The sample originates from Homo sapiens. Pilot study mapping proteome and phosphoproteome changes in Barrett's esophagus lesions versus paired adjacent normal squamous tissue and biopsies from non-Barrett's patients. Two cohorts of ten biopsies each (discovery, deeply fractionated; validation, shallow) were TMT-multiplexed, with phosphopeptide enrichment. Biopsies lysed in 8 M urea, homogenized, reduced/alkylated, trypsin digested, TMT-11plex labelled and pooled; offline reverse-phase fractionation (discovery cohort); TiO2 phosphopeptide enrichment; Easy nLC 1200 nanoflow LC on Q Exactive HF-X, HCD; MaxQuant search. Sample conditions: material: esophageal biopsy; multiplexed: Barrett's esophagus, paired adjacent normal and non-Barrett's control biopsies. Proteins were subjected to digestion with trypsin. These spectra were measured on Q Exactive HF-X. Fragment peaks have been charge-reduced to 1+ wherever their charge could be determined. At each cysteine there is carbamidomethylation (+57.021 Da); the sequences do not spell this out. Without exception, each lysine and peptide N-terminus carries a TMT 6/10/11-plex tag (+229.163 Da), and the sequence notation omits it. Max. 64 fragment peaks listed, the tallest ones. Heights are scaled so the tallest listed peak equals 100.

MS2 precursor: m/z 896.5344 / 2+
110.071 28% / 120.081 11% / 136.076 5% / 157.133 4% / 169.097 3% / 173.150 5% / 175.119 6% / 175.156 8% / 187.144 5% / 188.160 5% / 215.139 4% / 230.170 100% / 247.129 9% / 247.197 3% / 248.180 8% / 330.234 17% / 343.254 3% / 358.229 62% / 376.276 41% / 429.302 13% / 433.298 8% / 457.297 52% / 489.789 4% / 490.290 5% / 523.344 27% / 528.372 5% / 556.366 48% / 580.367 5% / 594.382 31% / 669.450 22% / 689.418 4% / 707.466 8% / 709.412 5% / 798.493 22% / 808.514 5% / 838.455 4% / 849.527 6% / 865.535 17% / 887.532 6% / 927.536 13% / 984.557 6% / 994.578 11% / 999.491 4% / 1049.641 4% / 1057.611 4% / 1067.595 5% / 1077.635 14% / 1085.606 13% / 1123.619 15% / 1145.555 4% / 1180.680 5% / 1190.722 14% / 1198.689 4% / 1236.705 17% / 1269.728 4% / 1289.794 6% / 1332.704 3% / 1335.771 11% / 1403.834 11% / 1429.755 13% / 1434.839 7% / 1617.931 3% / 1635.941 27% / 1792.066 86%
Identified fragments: y1 376.28; y2 523.34; y3 594.38; y4 707.47; y5 808.51; y6 865.54; y7 994.58; y8 1123.62; y9 1236.71; y10 1335.77; y11 1434.84; b1 358.23; b2 457.30; b3 556.37; b4 669.45; b5 798.49; b6 927.54; b7 984.56; b8 1085.61; b9 1198.69; b10 1269.73; y11-NH3++ 709.41; b8-H2O 1067.60; b9-H2O 1180.68; a1 330.23; a2 429.30; a3 528.37; a8 1057.61; parent-H2O++ 887.53; parent 1792.07; internal-TI-CO 187.14; internal-TI 215.14; imm F 120.08; whole tag 230.17
Proposed sequence: QVVLEEGTIAFK, 99%
Elemental formula: C77[13C]8H140N16[15N]2O23
Precursor mass error: -0.3 ppm
Cleavages seen: 11 of 11
Measured neutral mass: 1791.054 Da